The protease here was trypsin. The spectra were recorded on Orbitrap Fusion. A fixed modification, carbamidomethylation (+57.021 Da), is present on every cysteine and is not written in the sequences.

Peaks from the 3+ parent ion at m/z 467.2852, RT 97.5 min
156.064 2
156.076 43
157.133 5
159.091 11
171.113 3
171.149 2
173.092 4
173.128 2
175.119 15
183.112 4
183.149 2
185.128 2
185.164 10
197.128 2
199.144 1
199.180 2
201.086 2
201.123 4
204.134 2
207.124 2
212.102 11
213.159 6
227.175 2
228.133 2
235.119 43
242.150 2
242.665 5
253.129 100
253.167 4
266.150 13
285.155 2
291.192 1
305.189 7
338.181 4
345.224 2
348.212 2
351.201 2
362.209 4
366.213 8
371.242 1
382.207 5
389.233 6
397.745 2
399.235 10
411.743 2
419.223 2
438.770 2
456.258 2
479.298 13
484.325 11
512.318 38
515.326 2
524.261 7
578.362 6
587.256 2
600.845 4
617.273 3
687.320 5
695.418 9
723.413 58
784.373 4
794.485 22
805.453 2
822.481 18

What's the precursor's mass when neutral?
1398.834 Da, from (m/z − 1.00728) × 3.

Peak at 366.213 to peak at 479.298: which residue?
For a gap of 113.085, the match is leucine or isoleucine (L/I), with residue mass 113.084.

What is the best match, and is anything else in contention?
LRELPNVVLLPH, probability 99%

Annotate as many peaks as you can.
156.076  y1
171.149  int VV-28
185.164  int VL-28
199.144  int VV
199.180  int LL-28
212.102  int PN
213.159  int VL
227.175  int LL
235.119  y2-18
253.129  y2
253.167  b2-17
305.189  b5(2+)
362.209  b6(2+)
366.213  y3
371.242  a3
382.207  b3-17
399.235  b3
411.743  b7(2+)
479.298  y4
484.325  a4
512.318  b4
578.362  y5
695.418  a6
723.413  b6
794.485  a7
805.453  b7-17
822.481  b7

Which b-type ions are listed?
b3, b4, b5, b6 and b7.